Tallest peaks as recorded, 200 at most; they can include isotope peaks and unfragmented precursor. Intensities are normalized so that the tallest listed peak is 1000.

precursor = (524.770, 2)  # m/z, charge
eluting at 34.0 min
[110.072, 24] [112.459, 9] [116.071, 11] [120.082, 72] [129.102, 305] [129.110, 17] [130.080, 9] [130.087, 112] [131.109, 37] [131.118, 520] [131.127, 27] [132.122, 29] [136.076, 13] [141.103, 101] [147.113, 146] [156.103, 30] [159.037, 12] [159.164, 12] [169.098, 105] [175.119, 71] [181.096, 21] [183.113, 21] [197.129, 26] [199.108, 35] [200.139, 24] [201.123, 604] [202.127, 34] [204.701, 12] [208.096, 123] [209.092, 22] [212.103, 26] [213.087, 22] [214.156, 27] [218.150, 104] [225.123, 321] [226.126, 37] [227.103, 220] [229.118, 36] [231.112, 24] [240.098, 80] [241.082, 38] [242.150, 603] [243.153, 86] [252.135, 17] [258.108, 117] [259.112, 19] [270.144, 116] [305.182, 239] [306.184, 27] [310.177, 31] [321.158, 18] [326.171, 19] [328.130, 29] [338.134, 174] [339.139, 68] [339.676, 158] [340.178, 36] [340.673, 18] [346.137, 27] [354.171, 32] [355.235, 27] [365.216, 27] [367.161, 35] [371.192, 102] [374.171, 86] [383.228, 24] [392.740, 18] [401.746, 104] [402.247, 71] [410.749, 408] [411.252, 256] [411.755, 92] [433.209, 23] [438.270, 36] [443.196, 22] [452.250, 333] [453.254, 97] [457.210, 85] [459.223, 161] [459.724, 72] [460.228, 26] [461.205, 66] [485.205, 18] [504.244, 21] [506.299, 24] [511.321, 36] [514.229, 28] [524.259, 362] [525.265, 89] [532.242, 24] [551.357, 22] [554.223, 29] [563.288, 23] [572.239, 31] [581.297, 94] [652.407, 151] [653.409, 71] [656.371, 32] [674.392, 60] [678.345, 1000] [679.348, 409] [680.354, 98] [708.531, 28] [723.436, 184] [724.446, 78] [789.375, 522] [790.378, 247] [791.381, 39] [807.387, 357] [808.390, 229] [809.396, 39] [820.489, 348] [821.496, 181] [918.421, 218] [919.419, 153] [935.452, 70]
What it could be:
* LQEPEFSAK | confident
Calculated monoisotopic mass: 1047.5237 Da
Explained intensity: 61%
Protein: Histamine N-methyltransferase (HNMT, P50135)
Location: 266-274
Taxon: Homo sapiens
Stretches of unproven order: none
Assignments: Imm-F = 120.082, y1-H2O+ = 129.102, y1-NH3+ = 130.087, y1+ = 147.113, int. EP-CO = 199.108, y2-H2O+ = 200.139, y2-NH3+ = 201.123, y2-NH3+ iso1 = 202.127, int. EP-H2O = 209.092, a2+ = 214.156, y2+ = 218.150, b2-NH3+ = 225.123, b2-NH3+ iso1 = 226.126, int. EP = 227.103, int. QE-H2O = 240.098, b2+ = 242.150, b2+ iso1 = 243.153, int. QE = 258.108, int. QE iso1 = 259.112, y3+ = 305.182, y3+ iso1 = 306.184, y6++ = 339.676, y6++ iso1 = 340.178, b3+ = 371.192, int. PEF = 374.171, y4+ = 452.250, y4+ iso1 = 453.254, y8-H2O++ = 459.223, y8-H2O++ iso1 = 459.724, y8-H2O++ iso2 = 460.228, int. PEFS = 461.205, int. PEFSA = 532.242, y5-H2O+ = 563.288, y5+ = 581.297, y6+ = 678.345, y6+ iso1 = 679.348, y6+ iso2 = 680.354, y7-H2O+ = 789.375, y7-H2O+ iso1 = 790.378, y7-H2O+ iso2 = 791.381, y7+ = 807.387, y7+ iso1 = 808.390, y7+ iso2 = 809.396, y8-NH3+ = 918.421, y8-NH3+ iso1 = 919.419, y8+ = 935.452

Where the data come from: Biological source: Homo sapiens. Fragmentation used: HCD.